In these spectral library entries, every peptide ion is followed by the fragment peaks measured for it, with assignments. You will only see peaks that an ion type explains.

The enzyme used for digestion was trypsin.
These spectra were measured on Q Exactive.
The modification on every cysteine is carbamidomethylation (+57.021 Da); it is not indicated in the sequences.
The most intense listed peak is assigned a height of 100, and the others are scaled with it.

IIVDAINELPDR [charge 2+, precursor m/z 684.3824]
175.120 91 y1
199.181 100 a2
227.176 57 b2
286.141 17 int. VDA
370.172 18 y3-NH3
387.200 31 y3
500.284 25 y4
743.371 60 y6
856.459 18 y7
927.493 41 y8
1042.517 72 y9
1141.582 64 y10
ID confidence: almost certain, 99%

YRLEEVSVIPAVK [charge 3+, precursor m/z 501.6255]
129.102 29 y1-H2O
136.076 69 immonium Y
147.113 26 y1
159.113 22 y3^2+
246.182 28 y2
268.165 40 int. PAV
286.176 13 int. VSV
303.146 19 b2-NH3
414.272 100 y4
527.356 12 y5
562.298 35 b4
663.347 44 a5
691.340 90 b5
859.427 19 b7-H2O
877.437 13 b7
ID confidence: almost certain, 99%